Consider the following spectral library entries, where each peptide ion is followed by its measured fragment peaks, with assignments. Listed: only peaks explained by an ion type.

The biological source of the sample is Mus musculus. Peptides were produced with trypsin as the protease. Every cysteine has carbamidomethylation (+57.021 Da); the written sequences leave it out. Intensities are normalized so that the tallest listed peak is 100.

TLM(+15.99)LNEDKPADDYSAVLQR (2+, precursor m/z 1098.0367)
175.119 11 y1
187.144 6 a2
215.138 6 b2
233.130 3 internal-LM(+15.99)-CO
244.093 4 internal-NE
244.128 2 internal-DK
261.125 4 internal-LM(+15.99)
298.176 6 b3-CH4SO
303.177 5 y2
359.118 3 internal-NED
362.174 14 b3
375.169 3 internal-M(+15.99)LN
416.260 11 y3
472.201 2 internal-LNED
475.256 4 b4
515.328 5 y4
572.272 2 b5-NH3
586.365 3 y5
589.303 3 b5
654.344 3 b6-CH4SO
673.404 5 y6
681.855 5 y12²⁺
701.313 4 b6-NH3
718.343 4 b6
769.374 4 b7-CH4SO
833.365 4 b7
836.461 20 y7
860.899 5 y15²⁺
897.462 3 b8-CH4SO
917.451 7 y16²⁺
951.489 18 y8
958.973 11 y17-CH4SO²⁺
961.461 3 b8
990.972 9 y17²⁺
1066.036 100 precursor-CH4SO²⁺
1089.034 7 precursor-H2O²⁺
1089.519 9 precursor-NH3²⁺
1137.545 5 y10
1180.581 3 b11-CH4SO
1234.606 98 y11
1244.580 3 b11
1295.610 3 b12-CH4SO
1359.613 3 b12
1362.700 19 y12
1477.729 11 y13
1606.772 7 y14
1720.826 8 y15
Est. probability: 99%

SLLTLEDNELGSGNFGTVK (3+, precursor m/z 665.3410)
102.055 16 imm E
120.081 25 imm F
129.102 22 y1-H2O
130.086 6 y1-NH3
147.113 10 y1
173.128 73 a2
187.144 15 internal-LT-CO
197.128 10 internal-LT-H2O
201.123 46 b2
215.139 18 internal-LT
230.076 5 internal-DN
243.133 7 internal-LE
244.092 5 internal-NE
246.180 5 y2
314.206 10 b3
341.108 6 internal-EDN-H2O
359.117 12 internal-EDN
397.245 13 b4-H2O
404.249 16 y4
415.252 9 b4
459.206 5 internal-TLED
488.160 5 internal-EDNE
510.329 8 b5-H2O
551.318 12 y5
705.352 19 y7-NH3
722.383 19 y7
809.414 18 y8
848.424 14 y9-H2O
849.416 7 y9-NH3
866.434 100 y9
886.449 7 b8
961.507 5 y10-H2O
979.520 24 y10
997.478 6 b9-H2O
1015.495 14 b9
Est. probability: 99%

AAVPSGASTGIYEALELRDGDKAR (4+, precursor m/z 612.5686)
102.055 5 imm E
115.087 18 a2
136.076 71 imm Y
143.081 37 b2
157.097 19 internal-PS-CO
175.121 14 y1
185.091 16 internal-PS
197.128 26 internal-VP
216.097 5 internal-SGA
224.102 7 internal-PSG-H2O
242.113 16 internal-PSG
242.149 15 b3
265.117 8 internal-YE-CO
293.112 13 internal-YE
313.149 22 internal-PSGA
374.250 41 y3
400.181 5 internal-PSGAS
465.759 17 y8²⁺
530.280 14 y9²⁺
546.299 15 y5
586.821 25 y10²⁺
622.340 66 y11²⁺
677.850 10 y12-H2O²⁺
686.862 67 y12²⁺
736.042 33 y21³⁺
759.882 6 y13-NH3²⁺
768.393 100 y13²⁺
799.392 5 b10
824.934 5 y14²⁺
825.431 8 y14²⁺ M+1
853.445 34 y15²⁺
903.966 18 y16²⁺
904.472 24 y16²⁺ M+1
947.484 34 y17²⁺
983.001 8 y18²⁺
1003.000 6 y19-NH3²⁺
1011.515 43 y19²⁺
1046.024 7 y20-H2O²⁺
1055.029 52 y20²⁺
Est. probability: 99%

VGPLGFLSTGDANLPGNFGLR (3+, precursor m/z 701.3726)
120.081 6 imm F
129.102 4 a2
155.081 4 internal-GP
157.097 4 b2
175.119 5 y1
186.087 3 internal-AN
254.150 4 b3
268.164 3 internal-GPL
269.123 3 internal-PGN
345.224 4 y3
372.195 3 y7-NH3²⁺
380.708 22 y7²⁺
492.299 3 y4
571.322 6 b6
606.341 4 y5
656.410 3 a7
663.357 18 y6
684.409 8 b7
743.381 4 y7-NH3
760.409 100 y7
873.498 4 y8
1044.533 4 b11
1229.622 7 b13
Est. probability: 99%